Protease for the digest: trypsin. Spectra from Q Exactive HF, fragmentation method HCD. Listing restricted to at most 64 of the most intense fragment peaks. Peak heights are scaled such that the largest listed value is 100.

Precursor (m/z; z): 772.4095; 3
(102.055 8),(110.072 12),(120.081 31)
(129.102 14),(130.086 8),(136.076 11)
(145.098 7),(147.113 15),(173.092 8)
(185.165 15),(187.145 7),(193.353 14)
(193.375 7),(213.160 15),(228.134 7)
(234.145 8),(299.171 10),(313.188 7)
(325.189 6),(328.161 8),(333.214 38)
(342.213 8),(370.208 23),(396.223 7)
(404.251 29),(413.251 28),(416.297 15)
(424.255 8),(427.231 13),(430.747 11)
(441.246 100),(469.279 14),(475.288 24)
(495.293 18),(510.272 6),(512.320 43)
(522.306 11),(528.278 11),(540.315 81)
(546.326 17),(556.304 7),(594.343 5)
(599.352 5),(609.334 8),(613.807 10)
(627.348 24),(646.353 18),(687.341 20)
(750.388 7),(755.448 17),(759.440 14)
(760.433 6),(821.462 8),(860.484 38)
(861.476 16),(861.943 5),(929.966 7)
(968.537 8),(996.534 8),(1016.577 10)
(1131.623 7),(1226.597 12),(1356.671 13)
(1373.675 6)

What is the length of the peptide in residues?
Number of residues: 21.

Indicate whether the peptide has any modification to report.
No, there is none to report.

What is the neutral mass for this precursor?
2314.207 Da, i.e. (m/z − 1.00728) × 3.

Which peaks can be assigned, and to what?
147.113 -> y1+ | 416.297 -> y3+ | 646.353 -> y5+ | 759.440 -> y6+ | 860.484 -> y7+ | 430.747 -> y7++ | 1016.577 -> y9+ | 1131.623 -> y10+ | 929.966 -> y17++ | 213.160 -> b2+ | 594.343 -> b5+ | 821.462 -> b8+ | 968.537 -> b9+ | 1356.671 -> b13+ | 129.102 -> y1-H2O+ | 130.086 -> y1-NH3+ | 185.165 -> a2+ | 228.134 -> int GGL | 102.055 -> immonium E | 110.072 -> immonium H | 120.081 -> immonium F

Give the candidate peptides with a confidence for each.
VLIMHGGLFSEDGVTLDDIRK
Chance of being right: 99%

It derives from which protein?
Serine/threonine-protein phosphatase 5 (Ppp5c, Q60676), residues 348 to 368.

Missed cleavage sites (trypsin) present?
Missed cleavage count: 1; located after R20.

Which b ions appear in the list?
b2, b5, b8, b9 and b13.